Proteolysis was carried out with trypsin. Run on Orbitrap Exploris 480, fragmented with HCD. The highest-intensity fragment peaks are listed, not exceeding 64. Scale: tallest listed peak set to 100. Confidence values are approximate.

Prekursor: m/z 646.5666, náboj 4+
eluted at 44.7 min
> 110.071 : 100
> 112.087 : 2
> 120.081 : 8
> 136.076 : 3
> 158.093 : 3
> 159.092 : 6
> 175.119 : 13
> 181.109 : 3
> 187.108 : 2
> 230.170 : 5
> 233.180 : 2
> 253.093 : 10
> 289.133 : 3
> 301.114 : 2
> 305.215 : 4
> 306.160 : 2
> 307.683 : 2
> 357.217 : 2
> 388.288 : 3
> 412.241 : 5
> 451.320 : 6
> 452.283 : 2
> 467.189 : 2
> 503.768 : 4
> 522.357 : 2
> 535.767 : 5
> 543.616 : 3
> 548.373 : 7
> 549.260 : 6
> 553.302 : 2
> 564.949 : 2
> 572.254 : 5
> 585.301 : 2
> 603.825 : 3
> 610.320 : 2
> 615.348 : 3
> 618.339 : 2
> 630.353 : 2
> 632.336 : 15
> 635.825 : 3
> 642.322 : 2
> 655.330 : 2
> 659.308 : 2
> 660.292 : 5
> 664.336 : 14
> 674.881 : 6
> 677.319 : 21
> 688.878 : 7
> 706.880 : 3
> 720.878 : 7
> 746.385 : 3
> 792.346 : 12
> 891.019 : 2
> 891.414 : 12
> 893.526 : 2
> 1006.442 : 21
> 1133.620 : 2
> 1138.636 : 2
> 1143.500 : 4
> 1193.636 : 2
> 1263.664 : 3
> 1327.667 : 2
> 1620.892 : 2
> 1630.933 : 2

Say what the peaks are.
110.07 is Imm-H | 112.09 is Imm-R-NH3 | 120.08 is Imm-F | 158.09 is y1-NH3 | 159.09 is Imm-W | 175.12 is y1 | 253.09 is int(HD) | 289.13 is y2-NH3 | 301.11 is int(DQG) | 305.22 is whole tag | 306.16 is y2 | 467.19 is int(HDVD) | 535.77 is b6 2+ | 549.26 is y4 | 564.95 is b12 3+ | 572.25 is y9 2+ | 585.30 is b7 2+ | 630.35 is b3-NH3 | 635.83 is b8 2+ | 655.33 is b9-H2O 2+ | 660.29 is y5-NH3 | 664.34 is b9 2+ | 677.32 is y5 | 720.88 is b10 2+ | 792.35 is y6 | 891.41 is y7 | 1006.44 is y8 | 1143.50 is y9 | 1263.66 is b9-CH4SO | 1327.67 is b9

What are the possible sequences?
1) [TMTpro]-GREM[Oxidation]FEVTGLHDVDQGWMR: 0.99

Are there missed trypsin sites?
1 found, after R2.